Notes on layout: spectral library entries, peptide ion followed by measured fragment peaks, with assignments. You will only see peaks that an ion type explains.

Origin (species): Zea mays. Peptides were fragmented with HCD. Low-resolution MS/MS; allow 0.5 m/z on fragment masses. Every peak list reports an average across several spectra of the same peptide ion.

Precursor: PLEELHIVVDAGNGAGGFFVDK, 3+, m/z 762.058
147.09 263 y(1)
183.19 575 a(2)
211.22 280 b(2)
262.16 422 y(2)
340.25 220 b(3)
360.34 926 b(6)(2+)
416.90 901 b(7)(2+)
466.48 552 b(8)(2+)
469.28 277 b(4)
508.33 382 y(4)
573.55 580 b(10)(2+)
582.44 298 b(5)
655.52 151 y(5)
694.59 160 b(13)(2+)
712.54 223 y(6)
719.51 917 b(6)
720.54 296 b(6) M+1
723.23 223 b(14)(2+)
769.50 999 y(7)
770.49 325 y(7) M+1
806.64 165 b(17)-18(2+)
832.55 588 b(7)
833.56 221 b(7) M+1
840.54 331 y(8)
897.56 528 y(9)
898.55 220 y(9) M+1
931.62 400 b(8)
932.57 163 b(8) M+1
1011.62 253 y(10)
1030.65 229 b(9)
1051.58 260 y(11)-17
1052.59 159 y(11)-17 M+1
1068.65 328 y(11)
1139.64 217 y(12)
1145.68 213 b(10)
1254.65 223 y(13)
1255.66 158 y(13) M+1
1273.74 147 b(12)
1353.75 146 y(14)
How sure: confident